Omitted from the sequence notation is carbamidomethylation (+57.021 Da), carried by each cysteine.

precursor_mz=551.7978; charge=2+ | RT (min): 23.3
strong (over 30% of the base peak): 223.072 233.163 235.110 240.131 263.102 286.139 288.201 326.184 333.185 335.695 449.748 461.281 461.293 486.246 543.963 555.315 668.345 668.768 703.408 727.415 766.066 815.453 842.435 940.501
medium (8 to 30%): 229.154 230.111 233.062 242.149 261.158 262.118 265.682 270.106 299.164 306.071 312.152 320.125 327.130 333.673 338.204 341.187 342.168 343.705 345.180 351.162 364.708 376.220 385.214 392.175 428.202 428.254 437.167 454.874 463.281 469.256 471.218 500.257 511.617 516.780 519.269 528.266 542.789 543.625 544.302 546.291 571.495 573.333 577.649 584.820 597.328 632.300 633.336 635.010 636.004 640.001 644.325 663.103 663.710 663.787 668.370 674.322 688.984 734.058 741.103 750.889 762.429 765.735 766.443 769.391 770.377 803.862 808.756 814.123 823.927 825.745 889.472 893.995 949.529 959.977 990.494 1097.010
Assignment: LFDGPAVDIR (near certain, 98%)
PTMs: none; Molecular formula: C50H79N13O15; Cleavages seen: 5 of 9; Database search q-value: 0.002; From protein: ribulose-bisphosphate carboxylase (rbcL, D9J1X1); Location: 204-213; Observed mass: 1101.581 Da
What each peak is:
| m/z | ion |
|---|---|
| 233.16 | a2 |
| 261.16 | b2 |
| 288.20 | y2 |
| 335.70 | y6++ |
| 385.21 | y3-H2O |
| 486.25 | y9-H2O++ |
| 542.79 | precursor-H2O++ |
| 555.32 | y5-H2O |
| 573.33 | y5 |
| 727.42 | y7 |
| 842.44 | y8 |

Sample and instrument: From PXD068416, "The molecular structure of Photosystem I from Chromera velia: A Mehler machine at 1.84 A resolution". Taxon: Chromera velia. Experimental condition: extract: in-gel tryptic digest. The proteins had been digested by trypsin. Note that the instrument was timsTOF SCP.